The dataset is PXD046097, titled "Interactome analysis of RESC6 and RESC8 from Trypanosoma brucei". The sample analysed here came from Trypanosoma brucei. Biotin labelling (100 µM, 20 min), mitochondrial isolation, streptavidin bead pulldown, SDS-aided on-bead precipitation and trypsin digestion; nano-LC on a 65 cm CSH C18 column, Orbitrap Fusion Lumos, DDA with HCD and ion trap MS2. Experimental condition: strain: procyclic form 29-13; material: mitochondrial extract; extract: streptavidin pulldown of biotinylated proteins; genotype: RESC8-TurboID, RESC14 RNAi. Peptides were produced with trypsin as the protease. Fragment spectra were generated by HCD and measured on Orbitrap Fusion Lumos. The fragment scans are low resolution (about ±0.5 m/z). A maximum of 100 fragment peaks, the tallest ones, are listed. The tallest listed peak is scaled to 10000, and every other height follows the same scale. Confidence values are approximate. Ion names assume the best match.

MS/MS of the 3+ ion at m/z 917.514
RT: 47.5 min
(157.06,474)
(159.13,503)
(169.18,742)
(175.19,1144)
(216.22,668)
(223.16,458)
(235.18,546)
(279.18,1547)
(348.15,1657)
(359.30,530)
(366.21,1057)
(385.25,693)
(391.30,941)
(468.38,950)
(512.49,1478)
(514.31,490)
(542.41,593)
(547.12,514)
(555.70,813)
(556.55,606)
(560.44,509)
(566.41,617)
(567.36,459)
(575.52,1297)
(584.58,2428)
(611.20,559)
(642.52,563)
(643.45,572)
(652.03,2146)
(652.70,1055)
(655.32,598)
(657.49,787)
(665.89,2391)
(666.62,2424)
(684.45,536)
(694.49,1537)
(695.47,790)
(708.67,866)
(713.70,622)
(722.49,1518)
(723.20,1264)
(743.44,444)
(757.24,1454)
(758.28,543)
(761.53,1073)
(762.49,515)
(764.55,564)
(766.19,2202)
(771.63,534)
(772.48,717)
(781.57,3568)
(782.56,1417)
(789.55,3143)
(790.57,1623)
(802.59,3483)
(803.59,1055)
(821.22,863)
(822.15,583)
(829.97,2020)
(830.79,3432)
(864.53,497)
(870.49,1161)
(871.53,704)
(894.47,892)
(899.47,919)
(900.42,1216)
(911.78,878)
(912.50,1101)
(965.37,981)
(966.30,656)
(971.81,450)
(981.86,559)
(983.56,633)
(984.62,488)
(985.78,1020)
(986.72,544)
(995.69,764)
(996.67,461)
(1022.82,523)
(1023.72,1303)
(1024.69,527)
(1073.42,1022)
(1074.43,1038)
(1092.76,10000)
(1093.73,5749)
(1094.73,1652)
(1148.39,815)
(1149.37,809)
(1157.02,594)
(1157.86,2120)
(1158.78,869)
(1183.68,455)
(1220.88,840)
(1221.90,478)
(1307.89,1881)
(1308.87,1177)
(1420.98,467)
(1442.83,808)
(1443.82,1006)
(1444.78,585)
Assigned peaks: y1 +R (175.19), y3 +AL (359.30), y6 +PVE (684.45), y7 +P (781.57), y7^2 (391.30), y9 +TL (995.69), y10 +P (1092.76), y11 +K (1220.88), y12 +S (1307.89), y13 +L (1420.98), y16^2 +SGY (864.53), y18^2 +PH (981.86), b7 (789.55), b9 +PH (1023.72), b9^2 (512.49), b11^2 +SG (584.58), b12^2 +Y (665.89), b13 +L (1443.82), b14^2 +S (766.19), b15^2 +K (829.97), b18^2 +PTL (985.78), y7-NH3 (764.55), b7-NH3 (772.48), a7 (761.53), b13^2 or b20^3 (722.49), y15^2 or b15-H2O^2 (821.22), precursor-H2O^3 (911.78), y7 M+1 (782.56), b7 M+1 (790.57), y9 M+1 (996.67), b9 M+1 (1024.69), y10 M+1 (1093.73), y11 M+1 (1221.90), y12 M+1 (1308.87), b13 M+1 (1444.78)
Candidate: RPYATTVPHSGYLSKPTLPPVEALR
Confidence in the match: 0.99
Mods: none
Matched intensity: 48%
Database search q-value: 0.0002
Observed mass: 2749.520 Da